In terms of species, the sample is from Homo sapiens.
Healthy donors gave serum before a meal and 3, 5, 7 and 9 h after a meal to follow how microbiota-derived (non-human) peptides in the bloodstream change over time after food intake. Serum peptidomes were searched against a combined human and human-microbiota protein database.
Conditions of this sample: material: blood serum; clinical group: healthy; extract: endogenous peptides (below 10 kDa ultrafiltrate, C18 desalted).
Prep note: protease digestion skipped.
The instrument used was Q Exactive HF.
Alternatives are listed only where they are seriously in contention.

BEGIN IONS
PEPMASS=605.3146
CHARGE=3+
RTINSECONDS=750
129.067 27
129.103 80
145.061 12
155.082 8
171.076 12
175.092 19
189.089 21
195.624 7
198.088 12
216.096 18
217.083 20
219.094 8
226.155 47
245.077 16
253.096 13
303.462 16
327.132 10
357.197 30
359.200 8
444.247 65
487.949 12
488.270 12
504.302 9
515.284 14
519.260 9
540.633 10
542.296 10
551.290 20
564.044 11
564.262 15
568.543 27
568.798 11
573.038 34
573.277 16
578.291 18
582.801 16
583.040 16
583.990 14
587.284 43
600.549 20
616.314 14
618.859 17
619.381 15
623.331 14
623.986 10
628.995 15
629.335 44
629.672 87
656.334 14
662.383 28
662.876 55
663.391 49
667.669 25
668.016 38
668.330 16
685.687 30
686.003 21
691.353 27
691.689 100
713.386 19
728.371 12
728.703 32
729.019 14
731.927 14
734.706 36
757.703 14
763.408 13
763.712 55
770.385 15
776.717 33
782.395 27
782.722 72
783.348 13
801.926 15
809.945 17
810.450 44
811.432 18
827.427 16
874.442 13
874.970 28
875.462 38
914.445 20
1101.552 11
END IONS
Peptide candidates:
1. KVSKQEEASGGPTAPKAE (prob. 90%)
PTMs: none; Calculated mass: 1812.9218 Da; Precursor error: +0.1 ppm; Intensity explained: 11%; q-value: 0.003; Species: Homo sapiens
Peak annotations:
y4: 444.247
y7++: 357.197
y10: 914.445
b11++: 551.290
y7: 713.386
b7-H2O: 811.432
y9: 827.427
y5: 515.284
b11: 1101.552
y2: 219.094